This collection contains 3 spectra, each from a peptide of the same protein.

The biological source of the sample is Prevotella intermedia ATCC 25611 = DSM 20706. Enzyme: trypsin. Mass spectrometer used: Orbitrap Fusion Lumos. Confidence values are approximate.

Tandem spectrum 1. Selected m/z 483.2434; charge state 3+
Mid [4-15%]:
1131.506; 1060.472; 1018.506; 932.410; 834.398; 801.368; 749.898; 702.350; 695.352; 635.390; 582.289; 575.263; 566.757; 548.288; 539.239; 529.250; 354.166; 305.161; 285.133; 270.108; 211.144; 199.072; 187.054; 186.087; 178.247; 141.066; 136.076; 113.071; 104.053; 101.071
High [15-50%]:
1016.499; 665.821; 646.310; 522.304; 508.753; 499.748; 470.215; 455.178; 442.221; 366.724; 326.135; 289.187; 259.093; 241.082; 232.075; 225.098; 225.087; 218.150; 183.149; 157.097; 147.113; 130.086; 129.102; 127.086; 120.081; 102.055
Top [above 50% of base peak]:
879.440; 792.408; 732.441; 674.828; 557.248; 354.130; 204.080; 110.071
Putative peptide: VGGAFHSPFMQAAK, almost certain
Peak labels: Q immonium = 101.071, M immonium = 104.053, H immonium = 110.071, F immonium = 120.081, a2 = 129.102, y1-NH3 = 130.086, y1 = 147.113, b2 = 157.097, int. GGA = 186.087, y2 = 218.150, int. HS = 225.098, int. FH = 285.133, y3 = 289.187, y9-H2O^2 = 499.748, y9^2 = 508.753, y5 = 548.288, int. PFMQA = 575.263, y10^2 = 582.289, y12^2 = 646.310, y13-H2O^2 = 665.821, y13^2 = 674.828, y6 = 695.352, y7 = 792.408, y8 = 879.440, y9 = 1016.499

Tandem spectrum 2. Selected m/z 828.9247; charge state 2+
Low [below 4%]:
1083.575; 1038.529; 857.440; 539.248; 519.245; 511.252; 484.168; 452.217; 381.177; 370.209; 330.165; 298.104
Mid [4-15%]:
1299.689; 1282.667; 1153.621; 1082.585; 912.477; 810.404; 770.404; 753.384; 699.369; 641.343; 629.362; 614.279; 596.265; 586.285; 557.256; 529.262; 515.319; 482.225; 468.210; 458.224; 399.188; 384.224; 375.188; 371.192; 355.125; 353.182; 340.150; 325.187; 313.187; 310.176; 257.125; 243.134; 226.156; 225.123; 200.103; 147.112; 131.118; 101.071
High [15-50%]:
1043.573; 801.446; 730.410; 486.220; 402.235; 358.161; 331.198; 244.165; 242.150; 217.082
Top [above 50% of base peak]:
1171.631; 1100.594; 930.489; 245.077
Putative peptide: DELQAGIEATNIASPK, almost certain
Peak labels: Q immonium = 101.071, y1 = 147.112, int. QA = 200.103, a2 = 217.082, int. EL-H2O = 225.123, y2-H2O = 226.156, int. LQ = 242.150, int. EL = 243.134, y2 = 244.165, b2 = 245.077, int. QAG = 257.125, y3-H2O = 313.187, a3 = 330.165, y3 = 331.198, b3-H2O = 340.150, int. ELQ-H2O = 353.182, b3 = 358.161, int. LQAG = 370.209, int. ELQ = 371.192, y4-H2O = 384.224, y4 = 402.235, a4 = 458.224, b4-H2O = 468.210, b4 = 486.220, y5 = 515.319, a5 = 529.262, b5-H2O = 539.248, b5 = 557.256, a6 = 586.285, b6-H2O = 596.265, b6 = 614.279, y6 = 629.362, y13-H2O^2 = 641.343, y7 = 730.410, y8 = 801.446, y9-H2O = 912.477, y9 = 930.489, y10 = 1043.573, y11-H2O = 1082.585, y11-NH3 = 1083.575, y11 = 1100.594, y12-H2O = 1153.621, y12 = 1171.631, y13-NH3 = 1282.667, y13 = 1299.689

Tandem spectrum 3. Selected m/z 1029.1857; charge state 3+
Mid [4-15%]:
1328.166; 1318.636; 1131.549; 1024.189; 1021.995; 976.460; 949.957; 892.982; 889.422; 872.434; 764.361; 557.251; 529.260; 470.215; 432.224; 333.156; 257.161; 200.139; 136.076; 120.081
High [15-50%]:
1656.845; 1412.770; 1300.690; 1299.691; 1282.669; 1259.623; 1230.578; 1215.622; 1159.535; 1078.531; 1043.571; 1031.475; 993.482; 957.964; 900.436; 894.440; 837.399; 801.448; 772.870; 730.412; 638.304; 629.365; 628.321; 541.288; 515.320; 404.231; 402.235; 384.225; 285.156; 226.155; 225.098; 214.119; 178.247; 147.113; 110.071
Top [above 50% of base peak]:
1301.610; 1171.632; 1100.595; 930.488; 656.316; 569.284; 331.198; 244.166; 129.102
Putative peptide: VGGAFHSPFMQAAKDELQAGIEATNIASPK, almost certain
Peak labels: H immonium = 110.071, F immonium = 120.081, a2 = 129.102, y1 = 147.113, int. AK = 200.139, b3 = 214.119, int. HS = 225.098, y2-H2O = 226.155, y2 = 244.166, a4 = 257.161, b4 = 285.156, y3 = 331.198, int. GGAF = 333.156, y4-H2O = 384.225, y4 = 402.235, a5 = 404.231, b5 = 432.224, y5 = 515.320, a6 = 541.288, b6 = 569.284, a7 = 628.321, y6 = 629.365, b7-H2O = 638.304, b7 = 656.316, y7 = 730.412, b15-NH3^2 = 764.361, b15^2 = 772.870, y8 = 801.448, b16^2 = 837.399, y17^2 = 892.982, b9 = 900.436, y9 = 930.488, b18^2 = 957.964, b19^2 = 993.482, b20^2 = 1021.995, b10 = 1031.475, y10 = 1043.571, b21^2 = 1078.531, y11 = 1100.595, b11 = 1159.535, y12 = 1171.632, y23^2 = 1215.622, b12 = 1230.578, y13-NH3 = 1282.669, y13 = 1299.691, y13 isotope = 1300.690, b13 = 1301.610, y14 = 1412.770, y16 = 1656.845

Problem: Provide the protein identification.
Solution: Malonyl CoA-acyl carrier protein transacylase (fabD, A0A0H5B1Y7).

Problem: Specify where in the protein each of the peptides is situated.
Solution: VGGAFHSPFMQAAK (193-206), VGGAFHSPFMQAAKDELQAGIEATNIASPK (193-222), DELQAGIEATNIASPK (207-222).

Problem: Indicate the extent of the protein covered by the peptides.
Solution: Coverage = 30/295 residues = 10%.